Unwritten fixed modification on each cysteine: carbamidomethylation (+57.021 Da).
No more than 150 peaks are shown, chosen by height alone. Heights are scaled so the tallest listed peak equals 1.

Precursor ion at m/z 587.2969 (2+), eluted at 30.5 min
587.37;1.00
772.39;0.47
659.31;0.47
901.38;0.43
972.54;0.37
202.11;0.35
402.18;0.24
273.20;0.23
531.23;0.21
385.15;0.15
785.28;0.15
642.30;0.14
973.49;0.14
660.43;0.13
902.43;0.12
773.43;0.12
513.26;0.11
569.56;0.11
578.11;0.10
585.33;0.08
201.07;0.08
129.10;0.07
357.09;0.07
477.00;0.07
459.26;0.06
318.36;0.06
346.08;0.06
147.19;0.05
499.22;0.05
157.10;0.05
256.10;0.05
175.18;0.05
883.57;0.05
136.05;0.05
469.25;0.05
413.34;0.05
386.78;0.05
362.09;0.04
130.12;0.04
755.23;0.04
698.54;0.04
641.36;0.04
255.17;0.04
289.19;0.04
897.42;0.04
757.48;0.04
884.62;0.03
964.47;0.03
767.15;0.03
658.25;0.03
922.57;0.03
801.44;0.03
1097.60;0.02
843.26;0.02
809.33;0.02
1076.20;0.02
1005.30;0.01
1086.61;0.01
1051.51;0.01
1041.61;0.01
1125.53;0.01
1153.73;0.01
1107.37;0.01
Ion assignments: 175.18 is y1, 289.19 is y2, 531.23 is y4, 659.31 is y5, 772.39 is y6, 386.78 is y6 2+, 901.38 is y7, 972.54 is y8, 1086.61 is y9, 202.11 is b2, 273.20 is b3, 157.10 is y1-H2O, 513.26 is y4-H2O, 641.36 is y5-H2O, 642.30 is y5-NH3, 255.17 is b3-H2O, 256.10 is b3-NH3, 385.15 is b4-NH3, 755.23 is b7-NH3, 402.18 is b4 or y3, 578.11 is p-H2O 2+, 660.43 is y5 isotope, 773.43 is y6 isotope, 902.43 is y7 isotope, 973.49 is y8 isotope
Shortlist:
#1 SNAEIQEINR, 99%
Theoretical neutral mass: 1172.5786 Da
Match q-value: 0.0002
Residues whose order the peaks leave open: E7-I8

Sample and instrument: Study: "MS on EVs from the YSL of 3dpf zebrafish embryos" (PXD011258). This sample is of Danio rerio origin. Sample conditions: material: extracellular vesicles. Peptides were generated by digestion with trypsin. How were the spectra acquired? On LTQ Orbitrap, using HCD. Low-resolution MS/MS; allow 0.5 m/z on fragment masses.